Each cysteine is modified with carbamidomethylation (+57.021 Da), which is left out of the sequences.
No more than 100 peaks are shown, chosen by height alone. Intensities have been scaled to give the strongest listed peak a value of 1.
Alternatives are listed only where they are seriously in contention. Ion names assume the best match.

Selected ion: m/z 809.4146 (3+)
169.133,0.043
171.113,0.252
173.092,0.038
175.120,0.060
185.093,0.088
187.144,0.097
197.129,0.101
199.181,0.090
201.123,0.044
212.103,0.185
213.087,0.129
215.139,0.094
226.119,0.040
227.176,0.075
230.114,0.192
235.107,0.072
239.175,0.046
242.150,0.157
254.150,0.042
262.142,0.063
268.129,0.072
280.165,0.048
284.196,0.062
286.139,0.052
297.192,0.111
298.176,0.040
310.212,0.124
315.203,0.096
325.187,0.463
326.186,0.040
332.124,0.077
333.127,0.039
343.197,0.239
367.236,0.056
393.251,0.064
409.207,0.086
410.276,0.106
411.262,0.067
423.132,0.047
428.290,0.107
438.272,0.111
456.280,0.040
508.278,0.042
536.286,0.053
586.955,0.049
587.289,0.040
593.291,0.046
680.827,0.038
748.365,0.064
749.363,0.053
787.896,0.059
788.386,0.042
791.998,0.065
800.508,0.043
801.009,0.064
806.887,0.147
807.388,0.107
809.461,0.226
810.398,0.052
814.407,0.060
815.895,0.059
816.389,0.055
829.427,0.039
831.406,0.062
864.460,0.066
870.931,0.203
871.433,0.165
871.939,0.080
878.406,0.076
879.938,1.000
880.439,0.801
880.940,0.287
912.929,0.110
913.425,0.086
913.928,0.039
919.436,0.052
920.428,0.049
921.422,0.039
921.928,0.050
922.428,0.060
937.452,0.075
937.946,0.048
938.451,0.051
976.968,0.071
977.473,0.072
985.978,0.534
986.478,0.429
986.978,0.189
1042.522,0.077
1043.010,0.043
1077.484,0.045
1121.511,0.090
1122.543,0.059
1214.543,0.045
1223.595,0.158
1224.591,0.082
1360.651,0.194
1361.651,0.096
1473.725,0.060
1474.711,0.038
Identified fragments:
y2 +DK: 262.142
y3 +F: 409.207
y4 +V: 508.278
y7 +ARE: 864.460
y9 +EE: 1122.543
y10 +T: 1223.595
y11 +H: 1360.651
y11²⁺: 680.827
y12 +L: 1473.725
y13²⁺ +T: 787.896
y14²⁺ +S: 831.406
y15²⁺ +P: 879.938
y16²⁺ +D: 937.452
y17²⁺ +P: 985.978
y18²⁺ +L: 1042.522
b2 +LG: 171.113
b3 +A: 242.150
b4 +T: 343.197
b5 +L: 456.280
y15-H2O²⁺: 870.931
y17-H2O²⁺: 976.968
b4-H2O: 325.187
b5-H2O: 438.272
a4: 315.203
a5: 428.290
internal AT: 173.092
internal PS: 185.093
internal TL-CO: 187.144
internal TL-H2O: 197.129
internal GAT-H2O: 212.103
internal PD: 213.087
internal TL: 215.139
internal GAT: 230.114
internal PST-H2O: 268.129
internal PST: 286.139
internal PSTLH: 536.286
y15-H2O²⁺ isotope: 871.433
y15-H2O²⁺ 2nd isotope: 871.939
y15²⁺ isotope: 880.439
y15²⁺ 2nd isotope: 880.940
y16²⁺ isotope: 937.946
y16²⁺ 2nd isotope: 938.451
y17-H2O²⁺ isotope: 977.473
y17²⁺ isotope: 986.478
y17²⁺ 2nd isotope: 986.978
y10 isotope: 1224.591
y11 isotope: 1361.651
Sequence: LGATLPDPSTLHTEEAREVFDK
Chance of being right: 0.99
Molecular formula: C106H168N28O37; Mass error: +3.9 ppm; Matched intensity: 69%; Bond coverage: 16 of 21; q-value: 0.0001; Species: Caenorhabditis elegans; Precursor neutral mass: 2425.222 Da

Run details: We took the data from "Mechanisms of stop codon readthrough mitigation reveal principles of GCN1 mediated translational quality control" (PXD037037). Species in the dataset: Caenorhabditis elegans and Homo sapiens. Peptides were generated by digestion with trypsin. Mass spectrometer Q Exactive HF, fragmentation HCD.